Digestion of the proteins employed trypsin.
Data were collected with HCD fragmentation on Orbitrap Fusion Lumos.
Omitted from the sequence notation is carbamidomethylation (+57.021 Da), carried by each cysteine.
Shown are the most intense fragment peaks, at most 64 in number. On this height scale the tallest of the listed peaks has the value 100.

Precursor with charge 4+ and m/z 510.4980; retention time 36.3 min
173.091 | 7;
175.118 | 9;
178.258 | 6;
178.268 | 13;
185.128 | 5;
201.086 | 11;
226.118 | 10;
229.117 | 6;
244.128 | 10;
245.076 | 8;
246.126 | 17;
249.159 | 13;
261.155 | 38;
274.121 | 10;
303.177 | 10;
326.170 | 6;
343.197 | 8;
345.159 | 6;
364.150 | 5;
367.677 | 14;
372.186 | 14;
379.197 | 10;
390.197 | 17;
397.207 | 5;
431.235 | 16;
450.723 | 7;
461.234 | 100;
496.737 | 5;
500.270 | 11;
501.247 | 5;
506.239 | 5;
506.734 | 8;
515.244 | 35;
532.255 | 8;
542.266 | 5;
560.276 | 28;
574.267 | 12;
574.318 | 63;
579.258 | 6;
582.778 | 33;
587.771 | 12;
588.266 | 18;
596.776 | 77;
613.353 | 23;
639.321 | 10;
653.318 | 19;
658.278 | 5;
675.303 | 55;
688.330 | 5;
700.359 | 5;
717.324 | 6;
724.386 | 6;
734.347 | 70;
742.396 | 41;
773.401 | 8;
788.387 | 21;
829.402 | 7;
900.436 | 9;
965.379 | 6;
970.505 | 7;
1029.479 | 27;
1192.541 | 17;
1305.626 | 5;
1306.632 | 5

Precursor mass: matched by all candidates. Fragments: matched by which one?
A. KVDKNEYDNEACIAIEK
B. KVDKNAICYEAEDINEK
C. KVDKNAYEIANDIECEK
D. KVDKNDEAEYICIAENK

D, that is, KVDKNDEAEYICIAENK.

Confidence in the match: secure
Peak identities:
261.155  y2
390.197  y3
461.234  y4
574.318  y5
734.347  y6
367.677  y6 2+
343.197  b3
700.359  b6
829.402  b7
900.436  b8
450.723  b8 2+
1029.479  b9
515.244  b9 2+
1192.541  b10
596.776  b10 2+
1305.626  b11
653.318  b11 2+
244.128  y2-NH3
372.186  y3-H2O
717.324  y6-NH3
326.170  b3-NH3
506.734  b9-NH3 2+
587.771  b10-H2O 2+
588.266  b10-NH3 2+
506.239  precursor-NH3 4+
173.091  int(EA-CO)
185.128  int(IA)
201.086  int(EA)
245.076  int(DE)
246.126  int(IC-CO)
274.121  int(IC)
345.159  int(CIA)
364.150  int(AEY)
1306.632  b11 M+1